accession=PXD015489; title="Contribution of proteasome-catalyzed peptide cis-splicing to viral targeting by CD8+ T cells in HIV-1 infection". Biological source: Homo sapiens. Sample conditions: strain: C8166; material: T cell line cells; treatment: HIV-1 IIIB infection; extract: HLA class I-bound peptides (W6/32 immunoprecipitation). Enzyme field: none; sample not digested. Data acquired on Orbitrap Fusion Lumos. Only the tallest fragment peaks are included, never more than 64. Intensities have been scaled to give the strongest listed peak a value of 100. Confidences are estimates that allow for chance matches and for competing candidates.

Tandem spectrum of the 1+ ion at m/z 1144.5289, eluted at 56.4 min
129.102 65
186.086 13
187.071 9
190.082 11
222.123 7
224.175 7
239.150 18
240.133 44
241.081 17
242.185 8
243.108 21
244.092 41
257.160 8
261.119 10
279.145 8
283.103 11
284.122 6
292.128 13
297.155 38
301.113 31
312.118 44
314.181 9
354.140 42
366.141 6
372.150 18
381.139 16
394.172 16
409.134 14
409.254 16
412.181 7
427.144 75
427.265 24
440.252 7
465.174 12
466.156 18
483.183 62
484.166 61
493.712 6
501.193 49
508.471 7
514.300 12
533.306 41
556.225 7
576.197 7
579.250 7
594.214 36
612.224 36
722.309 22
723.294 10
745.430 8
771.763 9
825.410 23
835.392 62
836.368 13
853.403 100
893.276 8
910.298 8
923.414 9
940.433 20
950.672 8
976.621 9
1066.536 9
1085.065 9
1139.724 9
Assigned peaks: 853.403 is b8+ | 427.144 is b4+ | 835.392 is b8-H2O+ | 484.166 is b5+ | 312.118 is b3+ | 244.092 is internal ADG | 533.306 is y4+ | 594.214 is b6-H2O+ | 612.224 is b6+ | 301.113 is internal DGQ | 427.265 is internal GQKI | 825.410 is a8+ | 722.309 is b7-H2O+ | 940.433 is b9+ | 466.156 is b5-H2O+ | 372.150 is internal ADGQ | 241.081 is b2+ | 836.368 is b8-NH3+ | 186.086 is internal GQ | 292.128 is y2+ | 723.294 is b7-NH3+ | 187.071 is internal AD | 923.414 is b9-NH3+ | 314.181 is internal GQK | 242.185 is internal KI | 257.160 is internal QK | 284.122 is a3+
Candidate: [Gln->pyro-Glu]-QEADGQKISW
Match confidence: 99%
Formula: C50H73N13O18
Theoretical neutral mass: 1143.5197 Da
Mass error: +1.7 ppm
Explained intensity: 56%
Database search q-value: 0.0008